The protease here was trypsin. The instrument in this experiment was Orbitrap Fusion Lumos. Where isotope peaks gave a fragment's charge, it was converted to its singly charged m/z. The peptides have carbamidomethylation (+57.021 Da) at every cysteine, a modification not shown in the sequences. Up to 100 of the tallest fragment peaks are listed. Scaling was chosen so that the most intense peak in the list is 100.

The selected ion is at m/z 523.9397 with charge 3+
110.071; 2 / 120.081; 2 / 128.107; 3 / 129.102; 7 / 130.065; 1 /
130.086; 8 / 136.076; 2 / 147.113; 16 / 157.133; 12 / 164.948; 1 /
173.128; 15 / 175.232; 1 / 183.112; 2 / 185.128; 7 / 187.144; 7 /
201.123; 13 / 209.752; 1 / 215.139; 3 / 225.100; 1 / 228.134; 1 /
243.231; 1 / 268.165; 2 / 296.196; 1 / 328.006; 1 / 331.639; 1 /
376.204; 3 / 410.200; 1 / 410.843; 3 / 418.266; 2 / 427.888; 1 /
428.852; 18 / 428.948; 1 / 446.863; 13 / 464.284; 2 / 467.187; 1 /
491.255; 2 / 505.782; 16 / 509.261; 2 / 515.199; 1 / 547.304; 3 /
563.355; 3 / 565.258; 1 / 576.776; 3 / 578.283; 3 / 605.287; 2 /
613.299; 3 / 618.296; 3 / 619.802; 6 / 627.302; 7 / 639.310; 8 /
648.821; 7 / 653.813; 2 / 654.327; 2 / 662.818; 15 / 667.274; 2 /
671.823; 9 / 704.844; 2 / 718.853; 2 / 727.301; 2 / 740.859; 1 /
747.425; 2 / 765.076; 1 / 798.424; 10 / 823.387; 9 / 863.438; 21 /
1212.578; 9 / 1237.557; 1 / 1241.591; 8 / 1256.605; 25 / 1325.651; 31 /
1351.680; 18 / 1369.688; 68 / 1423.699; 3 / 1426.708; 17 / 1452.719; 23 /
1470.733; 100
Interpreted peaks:
ion	m/z
y1	147.113
y4	418.266
y5	547.304
y7	747.425
y11^2	578.283
y12	1256.605
y13	1369.688
y14	1470.733
b2	201.123
b8	823.387
b14	1423.699
y1-H2O	129.102
y1-NH3	130.086
y12-H2O^2	619.802
y13-H2O	1351.680
y14-H2O	1452.719
b2-H2O	183.112
b3-H2O	296.196
a2	173.128
internal IA-CO	157.133
internal IA	185.128
internal TI-CO	187.144
internal TI	215.139
Ranked matches:
* VTITIAADSIETAVK + a calcium ion in place of two protons (+37.947 Da) (site open) [fairly high, 90%]
Precursor neutral mass: 1568.797 Da